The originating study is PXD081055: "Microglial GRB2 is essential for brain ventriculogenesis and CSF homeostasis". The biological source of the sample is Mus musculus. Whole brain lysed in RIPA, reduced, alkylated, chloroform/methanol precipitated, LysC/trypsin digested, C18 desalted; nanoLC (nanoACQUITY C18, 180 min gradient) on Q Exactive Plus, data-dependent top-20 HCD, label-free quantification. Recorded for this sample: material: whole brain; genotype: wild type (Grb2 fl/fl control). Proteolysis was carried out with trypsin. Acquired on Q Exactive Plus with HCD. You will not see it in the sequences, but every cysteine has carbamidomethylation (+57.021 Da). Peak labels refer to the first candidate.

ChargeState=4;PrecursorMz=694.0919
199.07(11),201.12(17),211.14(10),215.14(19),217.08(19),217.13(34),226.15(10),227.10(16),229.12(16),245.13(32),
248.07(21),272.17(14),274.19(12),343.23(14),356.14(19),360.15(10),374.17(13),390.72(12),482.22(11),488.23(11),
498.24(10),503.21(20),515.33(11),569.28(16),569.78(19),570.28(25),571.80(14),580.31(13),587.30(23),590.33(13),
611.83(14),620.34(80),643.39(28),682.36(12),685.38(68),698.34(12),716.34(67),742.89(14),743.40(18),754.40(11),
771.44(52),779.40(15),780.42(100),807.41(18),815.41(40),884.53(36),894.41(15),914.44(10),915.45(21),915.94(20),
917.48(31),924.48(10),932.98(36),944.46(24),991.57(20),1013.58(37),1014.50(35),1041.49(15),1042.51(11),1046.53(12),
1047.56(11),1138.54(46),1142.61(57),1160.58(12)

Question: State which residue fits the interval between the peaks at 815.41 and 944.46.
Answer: Here the gap is 129.05, a match for glutamate (E) with its residue mass of 129.04.

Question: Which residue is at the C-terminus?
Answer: Lysine, symbol K.

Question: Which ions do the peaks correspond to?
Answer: 343.23 [y3] | 780.42 [y7] | 390.72 [y7^2] | 917.48 [y8] | 1046.53 [y9] | 580.31 [y10^2] | 685.38 [y12^2] | 742.89 [y13^2] | 807.41 [y14^2] | 915.45 [y16^2] | 488.23 [b4] | 587.30 [b5] | 716.34 [b6] | 815.41 [b7] | 944.46 [b8] | 570.28 [b5-17] | 698.34 [b6-18] | 590.33 [int. PILEH]

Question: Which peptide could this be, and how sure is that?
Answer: {"KTEEVEVESEEDPILEHPPENPVK": "confident"}